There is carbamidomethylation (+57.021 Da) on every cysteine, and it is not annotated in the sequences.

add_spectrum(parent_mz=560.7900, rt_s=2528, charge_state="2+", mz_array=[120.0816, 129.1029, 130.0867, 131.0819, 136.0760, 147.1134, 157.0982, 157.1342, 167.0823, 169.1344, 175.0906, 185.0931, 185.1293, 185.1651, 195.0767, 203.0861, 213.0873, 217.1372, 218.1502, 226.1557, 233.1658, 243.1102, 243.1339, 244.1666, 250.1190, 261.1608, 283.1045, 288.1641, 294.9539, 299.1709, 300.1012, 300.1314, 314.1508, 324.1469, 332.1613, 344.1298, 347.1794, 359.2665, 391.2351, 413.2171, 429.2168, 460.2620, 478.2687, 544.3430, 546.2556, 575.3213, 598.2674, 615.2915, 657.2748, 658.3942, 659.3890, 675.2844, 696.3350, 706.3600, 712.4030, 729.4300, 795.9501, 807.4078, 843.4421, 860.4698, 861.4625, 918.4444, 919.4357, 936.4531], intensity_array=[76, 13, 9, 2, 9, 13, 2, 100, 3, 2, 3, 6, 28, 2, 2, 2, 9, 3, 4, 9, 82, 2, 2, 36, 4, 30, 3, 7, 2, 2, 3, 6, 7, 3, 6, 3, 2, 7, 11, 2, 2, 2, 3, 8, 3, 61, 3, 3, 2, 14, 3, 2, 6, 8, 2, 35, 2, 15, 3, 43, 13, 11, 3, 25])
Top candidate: AIETMPSFPK (confidence 0.99)
Mass error: +1.8 ppm
Bonds covered: 8 of 9
Stretches of unproven order: A1-I2
Marked peaks:
- 147.1134: y1
- 244.1666: y2
- 391.2351: y3
- 478.2687: y4
- 575.3213: y5
- 288.1641: y5^2+
- 706.3600: y6
- 807.4078: y7
- 936.4531: y8
- 185.1293: b2
- 546.2556: b5
- 129.1029: y1-H2O
- 130.0867: y1-NH3
- 226.1557: y2-H2O
- 460.2620: y4-H2O
- 918.4444: y8-H2O
- 157.1342: a2
- 157.0982: internal-PS-CO
- 167.0823: internal-PS-H2O
- 185.0931: internal-PS
- 243.1339: internal-IE
- 314.1508: internal-PSF-H2O
- 332.1613: internal-PSF
- 429.2168: internal-PSFP
- 120.0816: imm. F

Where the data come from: Sample origin: Homo sapiens. Fragmentation mode: HCD.